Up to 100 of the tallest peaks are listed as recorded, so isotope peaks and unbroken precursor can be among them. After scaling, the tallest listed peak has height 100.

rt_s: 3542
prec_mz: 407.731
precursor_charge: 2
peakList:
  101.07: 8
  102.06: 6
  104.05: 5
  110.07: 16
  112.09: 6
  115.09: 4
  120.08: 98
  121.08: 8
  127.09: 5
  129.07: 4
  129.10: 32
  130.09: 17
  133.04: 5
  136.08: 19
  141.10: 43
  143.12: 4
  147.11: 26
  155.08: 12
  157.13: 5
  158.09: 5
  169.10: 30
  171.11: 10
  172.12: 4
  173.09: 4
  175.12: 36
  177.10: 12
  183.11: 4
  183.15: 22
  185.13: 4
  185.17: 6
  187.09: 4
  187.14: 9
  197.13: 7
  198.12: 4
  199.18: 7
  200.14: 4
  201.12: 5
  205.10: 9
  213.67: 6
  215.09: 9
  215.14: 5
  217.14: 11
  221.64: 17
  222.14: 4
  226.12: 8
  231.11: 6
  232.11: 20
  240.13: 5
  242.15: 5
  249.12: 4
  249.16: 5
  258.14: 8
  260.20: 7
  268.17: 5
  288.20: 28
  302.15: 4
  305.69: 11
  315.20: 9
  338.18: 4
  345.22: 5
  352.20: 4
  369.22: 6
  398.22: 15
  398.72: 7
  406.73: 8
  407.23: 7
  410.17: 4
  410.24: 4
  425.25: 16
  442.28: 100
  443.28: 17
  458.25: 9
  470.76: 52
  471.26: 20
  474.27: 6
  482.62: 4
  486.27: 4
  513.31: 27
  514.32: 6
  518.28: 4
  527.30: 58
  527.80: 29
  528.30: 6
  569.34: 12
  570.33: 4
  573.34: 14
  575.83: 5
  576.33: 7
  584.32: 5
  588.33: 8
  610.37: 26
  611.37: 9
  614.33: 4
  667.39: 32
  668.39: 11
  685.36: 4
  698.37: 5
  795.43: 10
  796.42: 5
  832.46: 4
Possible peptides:
1. FGPAPGIR 99%
Modified residues: none | Calculated mass: 813.4497 Da | Bonds covered: 7 of 7 | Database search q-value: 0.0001 | Protein match: DZF domain-containing protein (DPMN_110979, A0A9D4QNK2) | Protein positions: 541-548
Peak identities: {"112.09": "immonium R-NH3", "120.08": "immonium F", "121.08": "immonium F 13C", "158.09": "y(1)-NH3+", "175.12": "y(1)+", "177.10": "a(2)+", "205.10": "b(2)+", "221.64": "y(4)++", "222.14": "y(4)++ 13C", "226.12": "internal GPA", "268.17": "internal PGI", "288.20": "y(2)+", "302.15": "b(3)+", "305.69": "y(6)++", "345.22": "y(3)+", "425.25": "y(4)-NH3+", "442.28": "y(4)+", "443.28": "y(4)+ 13C", "513.31": "y(5)+", "514.32": "y(5)+ 13C", "610.37": "y(6)+", "611.37": "y(6)+ 13C", "667.39": "y(7)+", "668.39": "y(7)+ 13C"}

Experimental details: The sample was prepared from Dreissena rostriformis bugensis. Recorded for this sample: material: digestive gland. Peptides were produced with trypsin as the protease. Run on Q Exactive HF-X.